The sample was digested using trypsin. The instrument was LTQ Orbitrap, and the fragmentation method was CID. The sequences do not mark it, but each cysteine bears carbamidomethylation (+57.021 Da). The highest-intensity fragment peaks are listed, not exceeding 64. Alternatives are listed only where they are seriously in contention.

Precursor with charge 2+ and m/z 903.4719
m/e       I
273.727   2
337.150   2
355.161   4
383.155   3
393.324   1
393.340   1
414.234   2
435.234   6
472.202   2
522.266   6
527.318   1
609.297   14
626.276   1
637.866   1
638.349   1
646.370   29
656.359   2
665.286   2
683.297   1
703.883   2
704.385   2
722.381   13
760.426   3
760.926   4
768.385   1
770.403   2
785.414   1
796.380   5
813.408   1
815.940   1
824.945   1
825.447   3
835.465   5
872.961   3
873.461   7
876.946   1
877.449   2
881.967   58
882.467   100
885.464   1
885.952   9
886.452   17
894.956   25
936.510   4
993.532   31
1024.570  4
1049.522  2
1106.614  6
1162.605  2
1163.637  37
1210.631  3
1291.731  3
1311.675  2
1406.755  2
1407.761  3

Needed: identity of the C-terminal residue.
R (arginine).

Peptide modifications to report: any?
Yes, the peptide bears carbamylation on the N-terminus.

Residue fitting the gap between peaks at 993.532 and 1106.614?
A gap of 113.082 fits leucine or isoleucine (L/I), residue mass 113.084.

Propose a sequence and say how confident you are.
1) (+43.01)-NELDKGIGTIISSPYR [probable]

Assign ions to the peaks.
383.155 [b3-NH3+]; 414.234 [internal LDKG]; 435.234 [y3+]; 522.266 [y4+]; 609.297 [y5+]; 626.276 [b5-NH3+]; 646.370 [y12++]; 683.297 [b6-NH3+]; 703.883 [y13++]; 704.385 [y13++ 13C]; 722.381 [y6+]; 760.426 [y14++]; 760.926 [y14++ 13C]; 785.414 [a7+]; 796.380 [b7-NH3+]; 813.408 [b7+]; 815.940 [y15-H2O++]; 824.945 [y15++]; 825.447 [y15++ 13C]; 835.465 [y7+]; 894.956 [precursor-NH3++]; 936.510 [y8+]; 993.532 [y9+]; 1106.614 [y10+]; 1163.637 [y11+]; 1291.731 [y12+]; 1406.755 [y13+]; 1407.761 [y13+ 13C]